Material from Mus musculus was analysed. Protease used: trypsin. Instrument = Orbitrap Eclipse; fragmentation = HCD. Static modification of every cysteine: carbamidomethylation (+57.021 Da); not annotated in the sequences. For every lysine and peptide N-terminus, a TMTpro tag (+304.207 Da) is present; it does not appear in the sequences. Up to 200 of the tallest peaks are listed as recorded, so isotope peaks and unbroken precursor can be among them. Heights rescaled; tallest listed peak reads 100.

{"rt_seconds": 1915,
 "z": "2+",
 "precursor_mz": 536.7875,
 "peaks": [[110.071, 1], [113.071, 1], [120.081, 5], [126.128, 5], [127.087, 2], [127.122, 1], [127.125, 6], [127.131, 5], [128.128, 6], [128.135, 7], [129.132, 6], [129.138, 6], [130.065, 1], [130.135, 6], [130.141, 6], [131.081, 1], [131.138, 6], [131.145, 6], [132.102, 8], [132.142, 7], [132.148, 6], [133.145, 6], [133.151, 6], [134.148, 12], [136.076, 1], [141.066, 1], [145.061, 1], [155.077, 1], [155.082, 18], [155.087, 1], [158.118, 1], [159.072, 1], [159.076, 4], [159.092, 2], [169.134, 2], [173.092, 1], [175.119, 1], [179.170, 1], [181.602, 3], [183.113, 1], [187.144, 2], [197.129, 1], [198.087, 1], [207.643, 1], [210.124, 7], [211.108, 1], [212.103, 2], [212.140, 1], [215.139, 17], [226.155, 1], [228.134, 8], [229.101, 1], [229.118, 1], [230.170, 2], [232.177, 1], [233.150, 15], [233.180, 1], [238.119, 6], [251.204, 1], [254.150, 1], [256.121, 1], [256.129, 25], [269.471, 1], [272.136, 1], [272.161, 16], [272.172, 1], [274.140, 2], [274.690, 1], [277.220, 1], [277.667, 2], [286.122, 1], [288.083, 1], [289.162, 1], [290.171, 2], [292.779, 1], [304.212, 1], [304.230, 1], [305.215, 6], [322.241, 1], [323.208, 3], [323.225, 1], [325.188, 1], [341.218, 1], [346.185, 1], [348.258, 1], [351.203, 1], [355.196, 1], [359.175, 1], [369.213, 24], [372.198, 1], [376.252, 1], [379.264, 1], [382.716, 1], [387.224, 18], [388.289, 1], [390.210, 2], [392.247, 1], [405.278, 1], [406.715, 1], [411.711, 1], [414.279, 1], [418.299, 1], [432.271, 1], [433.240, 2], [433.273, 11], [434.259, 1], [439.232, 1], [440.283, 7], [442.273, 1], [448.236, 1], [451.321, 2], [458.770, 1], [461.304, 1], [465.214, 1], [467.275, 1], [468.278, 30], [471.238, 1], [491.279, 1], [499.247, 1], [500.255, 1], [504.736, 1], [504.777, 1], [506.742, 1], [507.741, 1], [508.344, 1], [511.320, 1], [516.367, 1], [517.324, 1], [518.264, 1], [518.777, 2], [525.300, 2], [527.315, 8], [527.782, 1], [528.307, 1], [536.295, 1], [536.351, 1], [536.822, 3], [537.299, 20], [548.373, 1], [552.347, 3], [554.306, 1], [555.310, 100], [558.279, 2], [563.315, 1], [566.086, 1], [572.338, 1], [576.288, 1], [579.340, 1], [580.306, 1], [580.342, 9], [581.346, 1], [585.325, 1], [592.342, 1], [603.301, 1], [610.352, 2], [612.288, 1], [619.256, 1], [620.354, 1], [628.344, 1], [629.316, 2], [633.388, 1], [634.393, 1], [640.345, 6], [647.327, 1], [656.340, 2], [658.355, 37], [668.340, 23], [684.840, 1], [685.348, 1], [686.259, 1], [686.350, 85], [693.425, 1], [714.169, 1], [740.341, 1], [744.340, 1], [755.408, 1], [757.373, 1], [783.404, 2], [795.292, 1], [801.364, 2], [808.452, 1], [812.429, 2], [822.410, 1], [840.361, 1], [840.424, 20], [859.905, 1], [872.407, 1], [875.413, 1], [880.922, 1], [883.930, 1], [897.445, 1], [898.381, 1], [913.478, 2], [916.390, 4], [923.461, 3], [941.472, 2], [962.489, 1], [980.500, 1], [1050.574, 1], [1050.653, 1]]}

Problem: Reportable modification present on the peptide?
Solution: No, there is none to report.

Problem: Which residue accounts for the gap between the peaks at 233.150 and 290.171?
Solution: The spacing of 57.021 matches glycine (G), whose residue mass is 57.021.

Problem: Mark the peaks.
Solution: 555.310 = b2, 686.350 = b3, 658.355 = a3, 468.278 = b1, 256.129 = int PGT, 369.213 = y4-H2O, 668.340 = b3-H2O, 840.424 = b5, 387.224 = y4, 155.082 = int PG, 215.139 = y2-H2O, 272.161 = y3-H2O, 233.150 = y2, 134.148 = reporter ion, 527.315 = a2, 440.283 = a1, 132.142 = reporter ion, 128.135 = reporter ion, 133.145 = reporter ion, 238.119 = int PGT-H2O, 130.135 = reporter ion, 129.132 = reporter ion, 130.141 = reporter ion, 129.138 = reporter ion, 128.128 = reporter ion, 131.145 = reporter ion, 132.148 = reporter ion, 127.125 = reporter ion, 131.138 = reporter ion, 133.151 = reporter ion, 305.215 = tag ion, 127.131 = reporter ion, 126.128 = reporter ion, 159.076 = int GT, 923.461 = b6-H2O, 127.087 = int PG-CO, 941.472 = b6, 783.404 = b4, 290.171 = y3, 812.429 = a5, 913.478 = a6, 527.782 = p-H2O++, 136.076 = immonium Y, 131.081 = int GT-CO, 500.255 = y5-H2O, 127.122 = reporter ion, 286.122 = int MPG, 822.410 = b5-H2O, 518.264 = y5, 755.408 = a4, 141.066 = int GT-H2O, 229.101 = int MP

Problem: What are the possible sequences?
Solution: {"YSMPGTL": "98%"}

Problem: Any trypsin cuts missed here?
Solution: No missed cleavages.